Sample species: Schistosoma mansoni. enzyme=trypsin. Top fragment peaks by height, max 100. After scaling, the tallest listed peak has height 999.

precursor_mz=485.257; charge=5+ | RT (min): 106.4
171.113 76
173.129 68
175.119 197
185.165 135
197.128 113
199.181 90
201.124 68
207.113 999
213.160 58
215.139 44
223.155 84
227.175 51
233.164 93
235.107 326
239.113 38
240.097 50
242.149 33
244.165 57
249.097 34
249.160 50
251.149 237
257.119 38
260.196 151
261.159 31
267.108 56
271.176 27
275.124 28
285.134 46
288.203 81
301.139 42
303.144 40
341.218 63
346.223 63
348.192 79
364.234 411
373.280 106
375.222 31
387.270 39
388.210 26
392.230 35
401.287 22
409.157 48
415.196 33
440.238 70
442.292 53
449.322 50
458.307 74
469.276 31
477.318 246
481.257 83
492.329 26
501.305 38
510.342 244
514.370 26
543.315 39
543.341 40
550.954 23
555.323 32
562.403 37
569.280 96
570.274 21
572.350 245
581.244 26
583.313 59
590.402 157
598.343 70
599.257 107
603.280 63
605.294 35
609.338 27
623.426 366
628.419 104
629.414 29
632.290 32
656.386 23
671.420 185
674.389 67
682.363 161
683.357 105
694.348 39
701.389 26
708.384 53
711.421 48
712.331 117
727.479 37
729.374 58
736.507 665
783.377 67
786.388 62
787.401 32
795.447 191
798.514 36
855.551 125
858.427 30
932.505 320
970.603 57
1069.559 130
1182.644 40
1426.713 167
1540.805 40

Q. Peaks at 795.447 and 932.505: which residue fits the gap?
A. The gap is 137.058, which matches histidine (H), residue mass 137.059.

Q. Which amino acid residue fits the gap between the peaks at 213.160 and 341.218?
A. Subtraction gives 128.058, which matches the residue mass of glutamine (Q) (128.059).

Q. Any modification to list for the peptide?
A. No, none.

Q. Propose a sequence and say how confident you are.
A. IVQQASQQLDELHHIIEQHR (0.99)

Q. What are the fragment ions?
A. y7 at 932.51, y1 at 175.12, y6 at 795.45, y11 at 1426.71, y5 at 682.36, a2 at 185.17, y8 at 1069.56, y4 at 569.28, y3 at 440.24, b3 at 341.22, y9-NH3++ at 583.31, b2 at 213.16, y9 at 1182.64, b4 at 469.28, b6-H2O at 609.34

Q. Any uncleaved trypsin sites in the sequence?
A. Missed cleavages: none.

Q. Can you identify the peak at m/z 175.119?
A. The peak at m/z 175.119 is assigned to y1, which represents the last residue (R), charge 1+.